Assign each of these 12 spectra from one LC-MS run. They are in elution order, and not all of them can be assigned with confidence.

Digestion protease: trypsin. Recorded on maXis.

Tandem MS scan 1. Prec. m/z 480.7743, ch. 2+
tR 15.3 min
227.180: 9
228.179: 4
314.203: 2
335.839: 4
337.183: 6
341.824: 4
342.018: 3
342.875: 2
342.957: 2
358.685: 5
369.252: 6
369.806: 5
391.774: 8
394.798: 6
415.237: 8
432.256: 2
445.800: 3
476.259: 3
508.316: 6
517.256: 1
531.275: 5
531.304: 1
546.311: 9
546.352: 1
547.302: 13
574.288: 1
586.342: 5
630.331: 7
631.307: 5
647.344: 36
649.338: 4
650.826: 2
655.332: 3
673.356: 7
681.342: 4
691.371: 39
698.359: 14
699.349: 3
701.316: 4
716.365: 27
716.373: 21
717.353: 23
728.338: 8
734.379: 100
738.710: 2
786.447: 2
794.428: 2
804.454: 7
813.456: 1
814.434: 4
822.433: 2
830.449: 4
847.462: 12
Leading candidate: LLSTAK(+43.01)ER
Conf.: 55%
Close rivals: none in contention
Measured neutral mass: 959.534 Da
Ion assignments: b3 at 314.203 | y6-H2O 2+ at 358.685 | y7-H2O 2+ at 415.237 | y5-NH3 at 630.331 | y5 at 647.344 | y6-H2O at 716.365 | y6-NH3 at 717.353 | y6 at 734.379 | b7 at 786.447 | y7-NH3 at 830.449 | y7 at 847.462

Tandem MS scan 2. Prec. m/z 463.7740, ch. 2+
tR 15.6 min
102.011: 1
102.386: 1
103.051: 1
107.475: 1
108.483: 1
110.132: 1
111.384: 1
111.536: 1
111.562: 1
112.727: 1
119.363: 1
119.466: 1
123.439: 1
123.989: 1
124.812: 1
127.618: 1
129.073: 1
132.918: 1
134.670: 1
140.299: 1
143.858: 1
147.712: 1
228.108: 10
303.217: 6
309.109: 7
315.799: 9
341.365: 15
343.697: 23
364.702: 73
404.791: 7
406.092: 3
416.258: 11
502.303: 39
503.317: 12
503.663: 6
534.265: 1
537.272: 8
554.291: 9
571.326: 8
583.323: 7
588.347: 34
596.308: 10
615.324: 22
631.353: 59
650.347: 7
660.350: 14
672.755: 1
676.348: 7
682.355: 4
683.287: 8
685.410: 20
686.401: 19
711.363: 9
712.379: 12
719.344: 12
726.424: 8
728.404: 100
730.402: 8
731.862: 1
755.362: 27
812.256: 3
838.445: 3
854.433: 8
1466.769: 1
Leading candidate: unknown
Measured neutral mass: 925.533 Da

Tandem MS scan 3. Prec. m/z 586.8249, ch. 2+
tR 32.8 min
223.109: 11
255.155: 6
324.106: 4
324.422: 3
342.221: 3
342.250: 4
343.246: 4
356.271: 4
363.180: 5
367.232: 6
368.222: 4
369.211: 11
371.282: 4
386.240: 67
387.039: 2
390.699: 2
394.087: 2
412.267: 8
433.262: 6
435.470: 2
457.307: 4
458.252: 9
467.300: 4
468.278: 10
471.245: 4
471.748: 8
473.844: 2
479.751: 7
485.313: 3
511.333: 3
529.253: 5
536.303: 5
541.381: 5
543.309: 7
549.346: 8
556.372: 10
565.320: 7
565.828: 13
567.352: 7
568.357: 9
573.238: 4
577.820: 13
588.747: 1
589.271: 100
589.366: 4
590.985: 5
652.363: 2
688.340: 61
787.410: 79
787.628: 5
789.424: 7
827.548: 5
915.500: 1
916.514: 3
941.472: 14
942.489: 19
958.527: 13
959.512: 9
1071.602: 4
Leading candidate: TLK(+43.01)VVPEGMR
Conf.: 90%
Close rivals: none in contention
Formula: C50H89N15O15S
Monoisotopic mass: 1171.6383 Da
Cleavages seen: 6 of 9
Measured neutral mass: 1171.635 Da
Order not fixed by the main ion series: P6-E7, G8-R10
Ion assignments: y3 at 363.180 | b3-NH3 at 369.211 | b3 at 386.240 | b4-H2O at 467.300 | b4-NH3 at 468.278 | y8-NH3 2+ at 471.245 | y8 2+ at 479.751 | b4 at 485.313 | y9 2+ at 536.303 | b5-NH3 at 567.352 | p-H2O 2+ at 577.820 | y5 at 589.271 | y6 at 688.340 | y7 at 787.410 | y8-NH3 at 941.472 | y8 at 958.527 | y9 at 1071.602

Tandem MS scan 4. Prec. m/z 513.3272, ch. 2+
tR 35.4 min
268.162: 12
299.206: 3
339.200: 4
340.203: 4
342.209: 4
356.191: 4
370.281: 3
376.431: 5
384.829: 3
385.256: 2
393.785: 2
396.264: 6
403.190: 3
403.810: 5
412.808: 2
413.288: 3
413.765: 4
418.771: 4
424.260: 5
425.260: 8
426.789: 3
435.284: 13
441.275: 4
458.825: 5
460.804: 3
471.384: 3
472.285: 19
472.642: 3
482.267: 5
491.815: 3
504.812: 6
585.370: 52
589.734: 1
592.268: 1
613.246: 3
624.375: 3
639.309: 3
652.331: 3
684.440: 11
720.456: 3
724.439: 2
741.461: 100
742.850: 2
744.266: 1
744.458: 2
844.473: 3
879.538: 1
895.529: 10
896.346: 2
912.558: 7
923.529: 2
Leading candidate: IK(+43.01)GVISIPR
Conf.: 90%
Close rivals: none in contention
Formula: C46H84N14O12
Monoisotopic mass: 1024.6393 Da
Cleavages seen: 6 of 8
Measured neutral mass: 1024.640 Da
Order not fixed by the main ion series: I7-R9
Ion assignments: b2-NH3 at 268.162 | b3 at 342.209 | y3 at 385.256 | a4 at 413.288 | b4-NH3 at 424.260 | b4 at 441.275 | y4 at 472.285 | p-NH3 2+ at 504.812 | y5 at 585.370 | b6-NH3 at 624.375 | y6 at 684.440 | y7-NH3 at 724.439 | y7 at 741.461 | y8-NH3 at 895.529 | y8 at 912.558

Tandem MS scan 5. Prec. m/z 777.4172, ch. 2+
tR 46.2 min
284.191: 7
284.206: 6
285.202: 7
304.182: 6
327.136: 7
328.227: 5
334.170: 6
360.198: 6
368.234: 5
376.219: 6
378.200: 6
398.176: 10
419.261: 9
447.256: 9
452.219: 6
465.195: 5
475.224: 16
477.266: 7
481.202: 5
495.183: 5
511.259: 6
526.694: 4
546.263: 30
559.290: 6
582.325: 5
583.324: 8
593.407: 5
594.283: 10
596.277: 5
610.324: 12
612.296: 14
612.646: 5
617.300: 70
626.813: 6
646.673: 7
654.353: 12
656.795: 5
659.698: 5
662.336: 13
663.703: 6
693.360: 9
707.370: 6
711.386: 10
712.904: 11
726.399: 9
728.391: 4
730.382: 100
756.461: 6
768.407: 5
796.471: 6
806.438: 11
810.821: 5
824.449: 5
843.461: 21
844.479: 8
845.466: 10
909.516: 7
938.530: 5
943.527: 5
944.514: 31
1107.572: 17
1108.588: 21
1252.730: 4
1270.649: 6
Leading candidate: LVAYYTLIAAN(+0.98)GQR
Conf.: 98%
Close rivals: none in contention
Formula: C71H112N18O21
Monoisotopic mass: 1552.8249 Da
Cleavages seen: 9 of 13
Measured neutral mass: 1552.820 Da
Order not fixed by the main ion series: L1-A3, G12-R14
Ion assignments: y3 at 360.198 | internal-YTL at 378.200 | a4 at 419.261 | b4 at 447.256 | y4 at 475.224 | y5 at 546.263 | a5 at 582.325 | b5 at 610.324 | y6 at 617.300 | y11-H2O 2+ at 626.813 | y12-H2O 2+ at 662.336 | b6-H2O at 693.360 | y7 at 730.382 | p-H2O 2+ at 768.407 | b7-H2O at 806.438 | b7 at 824.449 | y8 at 843.461 | y9 at 944.514 | y10 at 1107.572 | y11 at 1270.649

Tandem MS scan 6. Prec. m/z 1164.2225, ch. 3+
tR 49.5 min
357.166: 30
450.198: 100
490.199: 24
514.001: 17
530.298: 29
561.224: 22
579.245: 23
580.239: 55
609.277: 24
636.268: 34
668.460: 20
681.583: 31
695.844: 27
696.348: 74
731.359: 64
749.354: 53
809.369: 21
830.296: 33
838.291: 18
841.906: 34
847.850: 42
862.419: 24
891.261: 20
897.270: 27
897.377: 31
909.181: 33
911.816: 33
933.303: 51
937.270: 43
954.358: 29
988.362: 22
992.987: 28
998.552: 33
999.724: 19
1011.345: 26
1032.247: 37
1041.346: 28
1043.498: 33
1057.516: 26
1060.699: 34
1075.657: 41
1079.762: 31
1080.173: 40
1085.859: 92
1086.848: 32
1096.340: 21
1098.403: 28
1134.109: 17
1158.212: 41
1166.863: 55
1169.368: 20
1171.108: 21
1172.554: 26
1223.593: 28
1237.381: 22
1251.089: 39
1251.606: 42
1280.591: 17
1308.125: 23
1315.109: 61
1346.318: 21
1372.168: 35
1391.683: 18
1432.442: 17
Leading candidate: AYSQEGIIQGTEETGSTLYAPYSTHFQ(+0.98)LQNR
Conf.: 40%
Close rivals: AYSQEGIIQGTEETGSTLYAPYSTHFQLQN(+0.98)R [25%]; AYSQEGIIQGTEETGSTLYAPYSTHFQLQNR selected as M+1 [15%]; AYSQEGIIQGTEETGSTLYAPYSTHFQLQ(+0.98)NR [5%]
Measured neutral mass: 3489.646 Da
Ion assignments (first sequence): b4 at 450.198 | y4 at 530.298 | b5-H2O at 561.224 | b5 at 579.245 | b6 at 636.268 | y11 2+ at 696.348 | b7 at 749.354 | b8 at 862.419 | p-H2O 3+ at 1158.212 | y22 2+ at 1251.089 | y23 2+ at 1315.109 | y11 at 1391.683

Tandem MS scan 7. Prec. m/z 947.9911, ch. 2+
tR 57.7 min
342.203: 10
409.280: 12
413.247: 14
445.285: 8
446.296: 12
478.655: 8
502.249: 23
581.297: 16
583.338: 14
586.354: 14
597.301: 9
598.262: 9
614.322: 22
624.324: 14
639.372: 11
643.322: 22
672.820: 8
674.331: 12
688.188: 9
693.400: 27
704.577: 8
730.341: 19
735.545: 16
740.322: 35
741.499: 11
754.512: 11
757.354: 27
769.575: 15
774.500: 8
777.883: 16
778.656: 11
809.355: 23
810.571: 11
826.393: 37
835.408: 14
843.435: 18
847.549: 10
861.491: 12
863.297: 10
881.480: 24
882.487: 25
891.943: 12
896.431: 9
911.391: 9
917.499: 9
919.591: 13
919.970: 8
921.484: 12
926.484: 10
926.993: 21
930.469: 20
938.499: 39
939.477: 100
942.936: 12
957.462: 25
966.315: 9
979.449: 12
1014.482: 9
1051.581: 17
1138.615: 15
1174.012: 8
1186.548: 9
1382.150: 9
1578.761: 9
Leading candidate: LLDNWDSLGSTFTK(+43.01)VR
Conf.: 40%
Close rivals: none in contention
Measured neutral mass: 1893.968 Da
Ion assignments: b3 at 342.203 | y3 at 445.285 | y5 at 693.400 | b6-NH3 at 740.322 | b6 at 757.354 | y7 at 881.480 | y7 isotope at 882.487 | y8 at 938.499 | b8 at 957.462 | b9 at 1014.482 | y9 at 1051.581 | y10 at 1138.615

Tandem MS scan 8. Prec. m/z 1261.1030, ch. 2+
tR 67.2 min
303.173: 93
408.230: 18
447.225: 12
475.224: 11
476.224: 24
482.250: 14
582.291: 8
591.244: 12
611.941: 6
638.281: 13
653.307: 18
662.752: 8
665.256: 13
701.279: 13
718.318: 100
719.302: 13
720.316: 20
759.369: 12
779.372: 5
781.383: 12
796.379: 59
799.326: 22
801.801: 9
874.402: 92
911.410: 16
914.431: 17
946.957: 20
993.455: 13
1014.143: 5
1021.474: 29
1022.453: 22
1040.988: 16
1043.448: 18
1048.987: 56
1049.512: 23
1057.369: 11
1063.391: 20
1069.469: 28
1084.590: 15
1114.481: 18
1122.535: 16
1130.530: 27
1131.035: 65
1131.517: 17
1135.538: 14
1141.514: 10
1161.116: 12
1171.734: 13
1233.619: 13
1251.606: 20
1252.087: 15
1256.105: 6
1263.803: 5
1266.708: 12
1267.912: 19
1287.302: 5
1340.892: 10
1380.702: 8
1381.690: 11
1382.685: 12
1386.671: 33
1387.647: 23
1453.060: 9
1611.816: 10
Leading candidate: FLYGESVDGTAFVIFGVQDGDQR selected as M+1
Conf.: 99%
Close rivals: none in contention
Formula: C114H166N28O37
Monoisotopic mass: 2519.1969 Da
Cleavages seen: 13 of 22
Measured neutral mass: 2520.191 Da (M+1 peak)
Order not fixed by the main ion series: F1-L2, G4-V7, G9-T10, G16-V17, Q18-D19, G20-D21, Q22-R23
Ion assignments: y2 at 303.173 | y4 at 475.224 | y6-NH3 at 701.279 | y6 at 718.318 | b7 at 796.379 | y8 at 874.402 | b8 at 911.410 | y18-H2O 2+ at 946.957 | y9 at 1021.474 | y20 2+ at 1048.987 | b10 at 1069.469 | y21 2+ at 1130.530 | y21 2+ isotope at 1131.035 | y11 at 1233.619 | p-H2O 2+ at 1251.606 | p-NH3 2+ at 1252.087 | y12 at 1380.702 | b13 at 1386.671

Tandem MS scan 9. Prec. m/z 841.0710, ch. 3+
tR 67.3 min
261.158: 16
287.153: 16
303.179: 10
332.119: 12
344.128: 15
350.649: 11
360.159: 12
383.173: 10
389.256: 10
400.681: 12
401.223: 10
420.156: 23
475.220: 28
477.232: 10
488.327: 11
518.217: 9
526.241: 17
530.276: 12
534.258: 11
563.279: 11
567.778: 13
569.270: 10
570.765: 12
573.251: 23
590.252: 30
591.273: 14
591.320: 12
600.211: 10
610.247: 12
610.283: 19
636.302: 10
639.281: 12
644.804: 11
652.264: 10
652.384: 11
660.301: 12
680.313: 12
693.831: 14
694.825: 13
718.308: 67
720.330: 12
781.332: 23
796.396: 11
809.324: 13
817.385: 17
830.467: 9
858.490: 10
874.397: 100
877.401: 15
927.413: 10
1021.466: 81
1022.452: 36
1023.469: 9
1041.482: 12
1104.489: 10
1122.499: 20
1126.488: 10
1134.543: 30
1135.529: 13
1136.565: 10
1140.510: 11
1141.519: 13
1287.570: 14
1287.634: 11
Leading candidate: FLYGESVDGTAFVIFGVQDGDQR selected as M+1
Conf.: 99%
Close rivals: none in contention
Formula: C114H166N28O37
Monoisotopic mass: 2519.1969 Da
Cleavages seen: 13 of 22
Measured neutral mass: 2520.191 Da (M+1 peak)
Order not fixed by the main ion series: F1-L2, Y3-E5, S6-V7, D8-A11, G20-D21, Q22-R23
Ion assignments: b2 at 261.158 | y2 at 303.179 | y6-H2O 2+ at 350.649 | y7-NH3 2+ at 400.681 | y4 at 475.220 | y10 2+ at 567.778 | y5 at 590.252 | b5 at 610.283 | y6 at 718.308 | b7 at 796.396 | y7 at 817.385 | y8 at 874.397 | y9 at 1021.466 | b11-H2O at 1122.499 | y10 at 1134.543 | b11 at 1140.510 | b11 isotope at 1141.519 | b12 at 1287.570

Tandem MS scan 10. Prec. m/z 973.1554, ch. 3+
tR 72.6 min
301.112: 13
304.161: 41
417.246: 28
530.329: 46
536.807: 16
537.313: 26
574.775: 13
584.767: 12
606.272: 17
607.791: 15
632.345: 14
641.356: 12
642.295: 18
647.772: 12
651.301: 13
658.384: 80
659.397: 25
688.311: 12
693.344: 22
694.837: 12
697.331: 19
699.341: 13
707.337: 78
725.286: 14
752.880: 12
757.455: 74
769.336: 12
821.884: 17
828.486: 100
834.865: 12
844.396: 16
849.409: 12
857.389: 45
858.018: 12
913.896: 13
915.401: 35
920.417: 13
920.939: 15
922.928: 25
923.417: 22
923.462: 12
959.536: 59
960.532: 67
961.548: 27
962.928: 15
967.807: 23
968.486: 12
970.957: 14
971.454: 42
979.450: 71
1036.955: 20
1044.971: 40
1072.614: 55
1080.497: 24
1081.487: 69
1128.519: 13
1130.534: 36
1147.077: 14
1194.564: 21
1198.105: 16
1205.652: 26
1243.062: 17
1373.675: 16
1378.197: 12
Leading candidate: SYAAEIHAQGGTNINDAMLMAVQLLER selected as M+1
Conf.: 90%
Close rivals: none in contention
Formula: C124H202N36O41S2
Monoisotopic mass: 2915.4270 Da
Cleavages seen: 13 of 26
Measured neutral mass: 2916.444 Da (M+1 peak)
Order not fixed by the main ion series: S1-E5, I6-Q9, G10-I14, N15-D16, E26-R27
Ion assignments: internal-NDA at 301.112 | y2 at 304.161 | y3 at 417.246 | y4 at 530.329 | y9 2+ at 536.807 | y9 2+ isotope at 537.313 | b12-H2O 2+ at 584.767 | y5-NH3 at 641.356 | b13-NH3 2+ at 642.295 | y5 at 658.384 | b14 2+ at 707.337 | y6 at 757.455 | b16 2+ at 821.884 | y7 at 828.486 | b17 2+ at 857.389 | b18-H2O 2+ at 913.896 | b18 2+ at 922.928 | y8 at 959.536 | y8 isotope at 960.532 | b19-NH3 2+ at 970.957 | b9 at 971.454 | b19 2+ at 979.450 | b20 2+ at 1044.971 | y9 at 1072.614 | b21 2+ at 1080.497 | y22 2+ at 1198.105

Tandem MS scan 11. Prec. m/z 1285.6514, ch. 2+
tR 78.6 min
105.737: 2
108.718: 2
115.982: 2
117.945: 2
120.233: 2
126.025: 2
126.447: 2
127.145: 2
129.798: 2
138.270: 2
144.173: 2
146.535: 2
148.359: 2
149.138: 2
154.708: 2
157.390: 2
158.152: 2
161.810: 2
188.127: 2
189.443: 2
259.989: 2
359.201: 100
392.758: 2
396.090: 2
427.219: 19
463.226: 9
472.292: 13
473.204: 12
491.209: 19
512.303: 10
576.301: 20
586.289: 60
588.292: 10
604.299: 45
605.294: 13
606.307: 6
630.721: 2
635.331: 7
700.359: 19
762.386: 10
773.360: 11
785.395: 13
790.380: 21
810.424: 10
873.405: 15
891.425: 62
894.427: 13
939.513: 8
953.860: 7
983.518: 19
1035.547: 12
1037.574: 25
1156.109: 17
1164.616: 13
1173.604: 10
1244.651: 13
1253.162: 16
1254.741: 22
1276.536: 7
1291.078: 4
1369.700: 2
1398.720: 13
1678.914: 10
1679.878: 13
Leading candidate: M(+15.99)LETIWTPALSFQ(+0.98)PVGFYLPSR
Conf.: 25%
Close rivals: none in contention
Measured neutral mass: 2569.288 Da
Ion assignments: y3 at 359.201 | b4-CH4SO at 427.219 | y4 at 472.292 | b4-H2O at 473.204 | b4 at 491.209 | a5 at 576.301 | b5-H2O at 586.289 | b5 at 604.299 | a6 at 762.386 | b6 at 790.380 | b7-H2O at 873.405 | b7 at 891.425 | y9 at 1035.547 | y10 at 1164.616 | y12 at 1398.720 | y15 at 1679.878

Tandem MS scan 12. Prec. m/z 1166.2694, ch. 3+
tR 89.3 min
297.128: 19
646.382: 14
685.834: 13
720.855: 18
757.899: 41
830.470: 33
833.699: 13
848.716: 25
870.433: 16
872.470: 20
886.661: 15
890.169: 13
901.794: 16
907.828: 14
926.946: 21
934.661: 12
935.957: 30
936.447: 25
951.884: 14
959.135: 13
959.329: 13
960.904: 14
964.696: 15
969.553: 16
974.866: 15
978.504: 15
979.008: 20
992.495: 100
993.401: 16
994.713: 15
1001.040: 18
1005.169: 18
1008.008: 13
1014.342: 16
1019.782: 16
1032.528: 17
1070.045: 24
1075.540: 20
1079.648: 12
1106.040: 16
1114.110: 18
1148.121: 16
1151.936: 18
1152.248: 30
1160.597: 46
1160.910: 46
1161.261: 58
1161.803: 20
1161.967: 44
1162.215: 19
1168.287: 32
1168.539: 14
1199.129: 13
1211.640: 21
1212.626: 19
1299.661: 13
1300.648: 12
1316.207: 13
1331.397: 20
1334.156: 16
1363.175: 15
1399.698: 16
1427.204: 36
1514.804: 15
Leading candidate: unidentified
Measured neutral mass: 3495.786 Da